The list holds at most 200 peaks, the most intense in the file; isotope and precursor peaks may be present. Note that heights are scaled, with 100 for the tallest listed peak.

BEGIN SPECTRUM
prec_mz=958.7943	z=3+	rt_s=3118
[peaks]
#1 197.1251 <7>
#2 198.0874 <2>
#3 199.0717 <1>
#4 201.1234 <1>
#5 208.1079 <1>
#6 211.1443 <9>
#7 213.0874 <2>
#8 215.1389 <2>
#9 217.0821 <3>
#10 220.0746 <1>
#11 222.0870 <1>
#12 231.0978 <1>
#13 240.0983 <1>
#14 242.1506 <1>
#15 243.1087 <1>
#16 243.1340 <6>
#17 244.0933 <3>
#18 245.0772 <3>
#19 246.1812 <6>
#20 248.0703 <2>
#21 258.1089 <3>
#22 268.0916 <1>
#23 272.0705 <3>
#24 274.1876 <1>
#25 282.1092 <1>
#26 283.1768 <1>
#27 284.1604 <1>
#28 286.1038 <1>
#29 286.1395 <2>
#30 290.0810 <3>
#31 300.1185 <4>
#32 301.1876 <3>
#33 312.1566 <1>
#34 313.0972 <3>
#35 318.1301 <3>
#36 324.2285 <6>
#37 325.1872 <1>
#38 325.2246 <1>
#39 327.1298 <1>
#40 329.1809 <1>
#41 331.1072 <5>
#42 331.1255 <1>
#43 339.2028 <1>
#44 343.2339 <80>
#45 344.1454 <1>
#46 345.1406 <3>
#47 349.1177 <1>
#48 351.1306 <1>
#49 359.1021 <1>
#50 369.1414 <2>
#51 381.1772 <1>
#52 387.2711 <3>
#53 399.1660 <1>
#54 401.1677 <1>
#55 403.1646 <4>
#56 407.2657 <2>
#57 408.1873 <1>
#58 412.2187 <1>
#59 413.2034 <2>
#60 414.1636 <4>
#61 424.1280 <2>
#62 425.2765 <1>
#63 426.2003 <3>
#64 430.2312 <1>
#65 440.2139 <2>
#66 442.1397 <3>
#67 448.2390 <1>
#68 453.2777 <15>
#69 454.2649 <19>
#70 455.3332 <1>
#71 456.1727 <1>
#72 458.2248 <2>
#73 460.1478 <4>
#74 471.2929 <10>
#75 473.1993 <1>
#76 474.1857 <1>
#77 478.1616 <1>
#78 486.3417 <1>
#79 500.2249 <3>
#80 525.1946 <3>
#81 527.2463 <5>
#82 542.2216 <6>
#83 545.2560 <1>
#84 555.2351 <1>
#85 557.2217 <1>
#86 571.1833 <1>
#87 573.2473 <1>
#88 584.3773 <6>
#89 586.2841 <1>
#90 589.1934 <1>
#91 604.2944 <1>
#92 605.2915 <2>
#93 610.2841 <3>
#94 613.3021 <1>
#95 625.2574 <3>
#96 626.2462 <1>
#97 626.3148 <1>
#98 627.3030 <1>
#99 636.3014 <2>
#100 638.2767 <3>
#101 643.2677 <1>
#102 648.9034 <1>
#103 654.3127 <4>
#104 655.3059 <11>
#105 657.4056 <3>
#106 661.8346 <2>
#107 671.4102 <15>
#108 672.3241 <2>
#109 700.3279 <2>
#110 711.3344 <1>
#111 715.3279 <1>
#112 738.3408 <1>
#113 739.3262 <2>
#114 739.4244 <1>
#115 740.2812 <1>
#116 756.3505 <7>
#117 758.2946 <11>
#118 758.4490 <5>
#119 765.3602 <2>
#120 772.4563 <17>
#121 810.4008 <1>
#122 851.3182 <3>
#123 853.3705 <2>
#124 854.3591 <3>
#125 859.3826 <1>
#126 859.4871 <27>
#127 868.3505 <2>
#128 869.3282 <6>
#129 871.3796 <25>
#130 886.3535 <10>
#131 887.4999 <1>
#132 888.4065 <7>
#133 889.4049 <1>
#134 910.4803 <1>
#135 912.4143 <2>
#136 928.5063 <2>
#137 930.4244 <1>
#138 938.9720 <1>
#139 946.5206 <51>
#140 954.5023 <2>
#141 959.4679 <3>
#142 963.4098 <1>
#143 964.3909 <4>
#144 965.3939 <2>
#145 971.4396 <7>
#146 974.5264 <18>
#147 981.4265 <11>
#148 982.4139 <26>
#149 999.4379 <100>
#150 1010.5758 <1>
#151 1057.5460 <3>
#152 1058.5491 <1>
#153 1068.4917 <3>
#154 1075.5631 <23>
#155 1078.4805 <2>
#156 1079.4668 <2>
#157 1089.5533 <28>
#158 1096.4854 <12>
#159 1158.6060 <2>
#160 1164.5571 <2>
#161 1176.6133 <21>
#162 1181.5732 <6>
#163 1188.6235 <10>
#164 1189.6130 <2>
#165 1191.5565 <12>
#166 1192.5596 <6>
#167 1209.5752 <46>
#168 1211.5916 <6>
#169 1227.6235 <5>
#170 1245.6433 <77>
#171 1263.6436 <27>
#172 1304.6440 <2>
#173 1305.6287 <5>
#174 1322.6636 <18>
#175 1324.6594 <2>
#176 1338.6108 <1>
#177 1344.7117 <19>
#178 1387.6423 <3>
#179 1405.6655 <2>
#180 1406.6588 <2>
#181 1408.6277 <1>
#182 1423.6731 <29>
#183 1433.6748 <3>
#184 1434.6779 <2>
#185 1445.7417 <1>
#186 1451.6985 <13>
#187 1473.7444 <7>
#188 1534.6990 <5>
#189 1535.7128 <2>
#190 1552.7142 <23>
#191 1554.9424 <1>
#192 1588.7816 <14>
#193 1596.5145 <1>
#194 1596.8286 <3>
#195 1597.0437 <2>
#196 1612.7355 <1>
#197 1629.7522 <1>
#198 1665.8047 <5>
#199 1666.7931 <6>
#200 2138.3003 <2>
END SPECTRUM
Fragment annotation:
* 999.44 = b9
* 343.23 = y3
* 1245.64 = y12-18
* 946.52 = y9
* 1209.58 = b11
* 1423.67 = y13
* 1263.64 = y12
* 859.49 = y8
* 982.41 = b9-17
* 871.38 = b8
* 1552.71 = y14
* 1075.56 = y10
* 1176.61 = y11
* 454.26 = y4-17
* 1322.66 = b12
* 772.46 = y7
* 671.41 = y6
* 1451.70 = b13
* 1096.49 = b10
* 1191.56 = b11-18
* 981.43 = b9-18
* 655.31 = b6
* 471.29 = y4
* 211.14 = b2
* 971.44 = a9
* 756.35 = b7
* 243.13 = int(LE)
* 324.23 = int(PLL)
* 1181.57 = a11
* 584.38 = y5
* 1192.56 = b11-18 M+1
* 246.18 = y2
* 542.22 = int(PSDNQ)
* 1305.63 = b12-17
* 1665.80 = y15
* 1534.70 = y14-18
* 527.25 = b5
* 331.11 = int(C(+57.02)ST-18)
* 300.12 = int(PSD)
* 414.16 = int(PSDN)
* 403.16 = int(LEC(+57.02))
* 272.07 = int(EC(+57.02)-18)
* 290.08 = int(EC(+57.02))
* 244.09 = int(DQ)
* 638.28 = b6-17
* 217.08 = int(TD)
* 318.13 = int(STE)
* 345.14 = int(QTD)
* 1068.49 = a10
* 1057.55 = y10-18
* 854.36 = b8-17
* 248.07 = int(C(+57.02)S)
* 739.33 = b7-17
* 215.14 = int(LE-28)
* 413.20 = b4
* 1158.61 = y11-18
* 1406.66 = y13-17
* 853.37 = b8-18
* 213.09 = int(TE-18)
* 928.51 = y9-18
* 1304.64 = b12-18
* 1079.47 = b10-17
* 1535.71 = y14-18 M+1
* 1078.48 = b10-18
* 1405.67 = y13-18
* 201.12 = int(SL)
* 738.34 = b7-18
* 613.30 = int(PLLEC(+57.02))
* 199.07 = int(TD-18)
* 478.16 = int(EC(+57.02)ST)
* 231.10 = int(TE)
* 242.15 = int(LQ)
* 643.27 = int(PSDNQT)
* 1058.55 = y10-18 M+1
* 325.19 = int(QPV)
* 349.12 = int(C(+57.02)ST)
* 327.13 = int(QTD-18)
* 325.22 = y3-18
* 282.11 = int(PSD-18)
* 473.20 = int(QTDQ)
* 220.07 = int(C(+57.02)S-28)
* 243.11 = int(NQ)
* 339.20 = int(QPL)
* 430.23 = int(TSLQ)
Best hit: LPSDNQTDQPLLEC(+57.02)STESSTSLQPVK
How sure: 98%
Modifications: carbamidomethylation on C14
Calculated monoisotopic mass: 2873.3600 Da
Cleavages seen: 22 of 25
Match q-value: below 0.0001
Probable co-eluting peptide: GTGIDEVGVDSETGNVLVR, 2+, precursor 958.98. Ions: y2 274.19, b4 329.18, y3 387.27, y4 486.34, b6 573.25, y6 657.41, b7 672.32, y7 758.45, y8 887.50, y9 974.53, y10 1089.55, y11 1188.62, y13 1344.71, y15 1588.78

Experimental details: The analysed material came from Schistosoma mansoni. Conditions of this sample: material: esophageal fragment; time: adult, 45 days after mouse infection. The digest was prepared with trypsin.